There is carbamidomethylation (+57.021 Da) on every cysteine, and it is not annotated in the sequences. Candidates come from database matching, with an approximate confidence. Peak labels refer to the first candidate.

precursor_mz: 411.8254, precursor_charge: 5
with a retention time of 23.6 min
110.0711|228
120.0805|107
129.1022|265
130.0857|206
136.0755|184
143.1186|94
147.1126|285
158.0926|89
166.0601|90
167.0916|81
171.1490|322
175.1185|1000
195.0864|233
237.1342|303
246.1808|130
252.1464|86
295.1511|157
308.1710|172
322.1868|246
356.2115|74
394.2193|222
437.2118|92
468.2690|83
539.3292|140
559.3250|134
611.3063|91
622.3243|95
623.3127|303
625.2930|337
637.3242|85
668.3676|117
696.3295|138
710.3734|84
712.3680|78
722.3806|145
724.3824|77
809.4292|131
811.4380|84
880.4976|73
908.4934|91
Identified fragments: {"147.1126": "y1", "246.1808": "y2", "308.1710": "b3", "129.1022": "y1-H2O", "130.0857": "y1-NH3", "809.4292": "y14-NH3++", "143.1186": "a2", "110.0711": "H immonium"}
Best match: LGHIEHTNPTDRPELVVK 60%

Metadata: The sample: organism: Paraescarpia echinospica with endosymbiont; material: trophosome; setting: deep-sea cold seep. Peptides were produced with trypsin as the protease. For these measurements the instrument was LTQ Orbitrap.